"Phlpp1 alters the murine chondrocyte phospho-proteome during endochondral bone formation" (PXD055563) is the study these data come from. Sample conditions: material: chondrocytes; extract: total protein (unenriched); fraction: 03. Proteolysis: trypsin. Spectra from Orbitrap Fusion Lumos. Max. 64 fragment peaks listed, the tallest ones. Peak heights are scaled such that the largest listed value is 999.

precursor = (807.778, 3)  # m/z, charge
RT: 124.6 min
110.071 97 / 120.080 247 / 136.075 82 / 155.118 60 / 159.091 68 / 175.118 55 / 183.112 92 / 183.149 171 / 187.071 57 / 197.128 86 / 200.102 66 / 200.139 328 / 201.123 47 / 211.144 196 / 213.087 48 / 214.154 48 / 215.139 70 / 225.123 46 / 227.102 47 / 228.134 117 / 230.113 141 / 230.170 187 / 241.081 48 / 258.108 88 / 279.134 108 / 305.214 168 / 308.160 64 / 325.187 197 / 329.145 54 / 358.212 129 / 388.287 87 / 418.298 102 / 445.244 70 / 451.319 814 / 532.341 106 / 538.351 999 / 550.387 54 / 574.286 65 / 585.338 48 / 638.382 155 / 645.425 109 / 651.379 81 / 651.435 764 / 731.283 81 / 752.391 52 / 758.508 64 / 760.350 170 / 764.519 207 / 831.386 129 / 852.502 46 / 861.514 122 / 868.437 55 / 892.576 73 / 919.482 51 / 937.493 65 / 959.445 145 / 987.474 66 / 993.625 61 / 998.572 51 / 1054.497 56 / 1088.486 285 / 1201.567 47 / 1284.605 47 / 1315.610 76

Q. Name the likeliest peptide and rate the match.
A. NLPLFSEGEAQELTQILSK[TMTpro] (0.99)

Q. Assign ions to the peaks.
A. immonium F = 120.080; internal-LS-18 = 183.112; internal-LP-28 = 183.149; internal-EG = 187.071; internal-LT-18 = 197.128; internal-AQ = 200.102; a2 = 200.139; internal-LS = 201.123; internal-LP = 211.144; internal-LT = 215.139; b2 = 228.134; internal-TQ = 230.113; internal-QE = 258.108; intact tag = 305.214; b3-17 = 308.160; b3 = 325.187; internal-EAQ = 329.145; internal-PLF = 358.212; internal-PLFS = 445.244; y1 = 451.319; y2 = 538.351; internal-PLFSE = 574.286; b5 = 585.338; y3 = 651.435; y4 = 764.519; y5 = 892.576; b9 = 987.474; y6 = 993.625; b12 = 1315.610

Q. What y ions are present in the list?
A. y1, y2, y3, y4, y5 and y6.

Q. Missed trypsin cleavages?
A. The peptide contains none.